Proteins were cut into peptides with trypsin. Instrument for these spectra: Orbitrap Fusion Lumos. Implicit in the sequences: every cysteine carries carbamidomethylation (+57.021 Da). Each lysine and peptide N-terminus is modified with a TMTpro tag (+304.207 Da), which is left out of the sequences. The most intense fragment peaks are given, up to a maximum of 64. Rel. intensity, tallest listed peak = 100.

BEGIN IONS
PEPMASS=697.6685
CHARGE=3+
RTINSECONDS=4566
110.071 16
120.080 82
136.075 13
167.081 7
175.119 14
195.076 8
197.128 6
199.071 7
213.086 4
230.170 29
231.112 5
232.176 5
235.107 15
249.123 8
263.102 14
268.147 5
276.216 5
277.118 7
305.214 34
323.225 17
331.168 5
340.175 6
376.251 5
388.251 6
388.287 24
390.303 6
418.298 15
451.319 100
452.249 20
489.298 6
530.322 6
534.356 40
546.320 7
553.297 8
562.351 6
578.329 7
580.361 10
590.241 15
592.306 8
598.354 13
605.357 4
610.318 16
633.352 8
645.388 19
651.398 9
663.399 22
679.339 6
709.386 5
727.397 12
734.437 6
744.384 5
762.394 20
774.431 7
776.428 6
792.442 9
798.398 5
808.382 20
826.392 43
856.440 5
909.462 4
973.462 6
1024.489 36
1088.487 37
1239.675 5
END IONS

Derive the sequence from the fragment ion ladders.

Precursor: m/z 697.6685; charge: 3+; neutral mass: 2089.984 Da.

y series | from C-terminus | start H2O + H+ (19.018):
y1 451.319: +432.301 = K(+304.21)
y2 598.354: +147.035 = M(+15.99)
y3 727.397: +129.043 = E
y4 856.440: +129.043 = E
Last y ion to MH+: 1234.55 = a stretch of undetermined residues

b ladder, read from the N-terminal end, beginning with a proton (1.007):
b1 452.249: +451.242 = M(+15.99) with the terminal +304.21
b2 553.297: +101.048 = T
b3 610.318: +57.021 = G
b5 826.392: +216.074 = perhaps D + T, or E + S (order unknown)
b6 973.462: +147.070 = F
b7 1088.487: +115.025 = D

Across the two ladders, b 1088.487 to the complement of y 856.440: 147.07 = F

Together the steps give M[Oxidation]TG[216.074]FDFEEM[Oxidation]K, with each open stretch written as its mass.

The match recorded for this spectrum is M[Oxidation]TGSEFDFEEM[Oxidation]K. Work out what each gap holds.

SE accounts for the 216.074 gap (calc. 216.075).
Total: 2089.983 Da calculated, 2089.984 Da from the precursor.

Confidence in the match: firm, 99%
Peaks accounted for: 451.319 -> y1 +K | 598.354 -> y2 +M[Oxidation] | 727.397 -> y3 +E | 856.440 -> y4 +E | 452.249 -> b1 +M[Oxidation] | 553.297 -> b2 +T | 610.318 -> b3 +G | 826.392 -> b5 +SE | 973.462 -> b6 +F | 1088.487 -> b7 +D | 534.356 -> y2-CH4SO | 663.399 -> y3-CH4SO | 709.386 -> y3-H2O | 792.442 -> y4-CH4SO | 489.298 -> b2-CH4SO | 546.320 -> b3-CH4SO | 592.306 -> b3-H2O | 633.352 -> b4-CH4SO | 679.339 -> b4-H2O | 762.394 -> b5-CH4SO | 808.382 -> b5-H2O | 909.462 -> b6-CH4SO | 1024.489 -> b7-CH4SO | 798.398 -> a5 | 235.107 -> internal FD-CO | 249.123 -> internal EF-CO | 263.102 -> internal FD | 277.118 -> internal EF | 120.080 -> immonium F | 305.214 -> cleaved tag